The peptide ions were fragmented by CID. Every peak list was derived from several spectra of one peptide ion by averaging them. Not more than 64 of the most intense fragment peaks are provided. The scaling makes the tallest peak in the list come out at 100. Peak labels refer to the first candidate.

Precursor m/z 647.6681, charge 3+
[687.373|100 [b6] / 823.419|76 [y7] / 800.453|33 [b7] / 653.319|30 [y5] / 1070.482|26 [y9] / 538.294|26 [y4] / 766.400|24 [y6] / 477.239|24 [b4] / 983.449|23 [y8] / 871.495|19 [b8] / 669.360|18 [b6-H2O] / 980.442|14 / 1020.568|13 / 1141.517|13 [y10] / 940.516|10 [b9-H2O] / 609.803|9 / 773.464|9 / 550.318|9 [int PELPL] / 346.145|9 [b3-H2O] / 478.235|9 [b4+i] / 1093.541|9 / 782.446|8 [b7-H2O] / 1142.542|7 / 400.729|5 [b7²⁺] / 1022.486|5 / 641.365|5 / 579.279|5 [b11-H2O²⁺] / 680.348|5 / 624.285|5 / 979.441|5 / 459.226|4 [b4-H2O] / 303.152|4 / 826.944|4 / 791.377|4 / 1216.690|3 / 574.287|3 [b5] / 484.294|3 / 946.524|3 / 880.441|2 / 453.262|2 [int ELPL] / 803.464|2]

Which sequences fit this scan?
HPELPLIASC(cam)GLDSYLR
Confidence in the match: confident

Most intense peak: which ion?
The peak at m/z 687.373 is b6: the first 6 residues (HPELPL), charge 1+.